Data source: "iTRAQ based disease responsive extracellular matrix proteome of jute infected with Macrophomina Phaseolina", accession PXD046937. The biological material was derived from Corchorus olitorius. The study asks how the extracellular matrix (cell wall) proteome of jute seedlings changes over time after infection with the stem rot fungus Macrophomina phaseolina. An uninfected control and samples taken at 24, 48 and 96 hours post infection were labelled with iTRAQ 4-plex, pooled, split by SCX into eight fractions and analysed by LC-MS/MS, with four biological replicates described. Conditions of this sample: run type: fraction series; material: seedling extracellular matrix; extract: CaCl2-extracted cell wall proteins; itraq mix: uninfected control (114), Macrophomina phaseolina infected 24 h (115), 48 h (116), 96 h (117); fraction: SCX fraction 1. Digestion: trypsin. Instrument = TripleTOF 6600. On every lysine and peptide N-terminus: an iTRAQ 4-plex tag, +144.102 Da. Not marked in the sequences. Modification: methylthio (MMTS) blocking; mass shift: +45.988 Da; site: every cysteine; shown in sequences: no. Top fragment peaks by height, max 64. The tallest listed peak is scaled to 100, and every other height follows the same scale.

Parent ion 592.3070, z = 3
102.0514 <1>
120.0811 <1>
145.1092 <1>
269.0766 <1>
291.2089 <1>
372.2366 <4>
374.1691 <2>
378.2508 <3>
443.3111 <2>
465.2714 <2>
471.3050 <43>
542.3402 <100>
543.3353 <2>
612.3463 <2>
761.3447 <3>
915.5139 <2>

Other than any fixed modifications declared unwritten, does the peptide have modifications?
Negative.

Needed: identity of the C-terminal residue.
That is lysine (K).

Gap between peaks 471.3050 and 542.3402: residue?
Difference 71.0352, in line with alanine (A) (residue mass 71.0371).

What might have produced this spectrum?
VAGVAPFEVCFSSK
Est. probability: 99%

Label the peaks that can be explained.
542.3402: b5
471.3050: b4
372.2366: b3
378.2508: y2
761.3447: y5
612.3463: y4
465.2714: y3
374.1691: int PFE
443.3111: a4
915.5139: b8
120.0811: imm. F
145.1092: intact tag

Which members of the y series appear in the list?
y2, y3, y4 and y5.

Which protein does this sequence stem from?
Peptidase A1 (COLO4_09119, A0A1R3KD79), residues 376 to 389; it is shared, with other genes numbering 1.